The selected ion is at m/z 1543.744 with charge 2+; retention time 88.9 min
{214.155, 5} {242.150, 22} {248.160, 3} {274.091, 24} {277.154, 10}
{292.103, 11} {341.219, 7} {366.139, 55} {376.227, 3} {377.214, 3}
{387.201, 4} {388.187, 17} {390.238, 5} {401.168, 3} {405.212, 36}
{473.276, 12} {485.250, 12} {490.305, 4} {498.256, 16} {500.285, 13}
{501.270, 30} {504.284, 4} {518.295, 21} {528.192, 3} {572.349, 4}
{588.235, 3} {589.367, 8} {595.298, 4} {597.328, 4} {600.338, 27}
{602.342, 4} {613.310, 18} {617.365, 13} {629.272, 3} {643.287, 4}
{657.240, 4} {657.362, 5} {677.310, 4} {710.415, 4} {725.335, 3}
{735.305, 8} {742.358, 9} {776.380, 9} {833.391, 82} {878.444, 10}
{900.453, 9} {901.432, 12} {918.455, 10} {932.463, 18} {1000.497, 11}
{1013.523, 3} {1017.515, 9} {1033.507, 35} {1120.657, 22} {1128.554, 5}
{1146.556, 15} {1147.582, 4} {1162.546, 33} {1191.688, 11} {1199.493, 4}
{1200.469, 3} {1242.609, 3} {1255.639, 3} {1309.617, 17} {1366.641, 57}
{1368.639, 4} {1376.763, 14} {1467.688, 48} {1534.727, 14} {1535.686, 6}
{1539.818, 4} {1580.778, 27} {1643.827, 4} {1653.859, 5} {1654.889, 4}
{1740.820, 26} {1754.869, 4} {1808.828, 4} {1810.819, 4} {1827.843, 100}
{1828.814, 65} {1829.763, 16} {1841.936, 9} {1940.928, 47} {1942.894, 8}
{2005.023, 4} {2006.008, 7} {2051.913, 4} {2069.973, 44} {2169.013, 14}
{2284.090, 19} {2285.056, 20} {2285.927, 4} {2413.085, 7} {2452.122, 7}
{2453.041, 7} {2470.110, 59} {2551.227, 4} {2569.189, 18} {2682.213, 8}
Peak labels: 485.250: y3; 613.310: y4; 776.380: y5; 833.391: y6; 932.463: y7; 1033.507: y8; 1162.546: y9; 1309.617: y10; 1366.641: y11; 1467.688: y12; 1580.778: y13; 1740.820: y14; 1827.843: y15; 1940.928: y16; 2069.973: y17; 2169.013: y18; 2284.090: y19; 2413.085: y20; 2470.110: y21; 2569.189: y22; 242.150: b2; 405.212: b3; 518.295: b4; 617.365: b5; 918.455: b8; 1017.515: b9; 1146.556: b10; 595.298: y4-H2O; 1810.819: y15-NH3; 2051.913: y17-H2O; 2452.122: y21-H2O; 2551.227: y22-H2O; 387.201: b3-H2O; 388.187: b3-NH3; 500.285: b4-H2O; 501.270: b4-NH3; 600.338: b5-NH3; 657.362: b6-NH3; 900.453: b8-H2O; 901.432: b8-NH3; 1000.497: b9-NH3; 1128.554: b10-H2O; 1242.609: b11-NH3; 214.155: a2; 377.214: a3; 490.305: a4; 589.367: a5; 1534.727: prec-H2O(2+); 277.154: int LY; 390.238: int LYL; 401.168: int VGED
Best hit: QLYLVGEDVEISC(cam)LTGFETVGYQYFR
Confidence: firm
Monoisotopic mass: 3085.4743 Da
Backbone bonds with an ion: 22 of 25
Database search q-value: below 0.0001
Protein: Complement component C6 (C6, P13671)
Protein positions: 660-685
Protein's organism: Homo sapiens

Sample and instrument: Origin (species): Homo sapiens. Sample details: material: depleted plasma; treatment: adalimumab; clinical group: axial spondyloarthritis, non-responder. The digesting enzyme was trypsin. What were the spectra measured on? Q Exactive HF.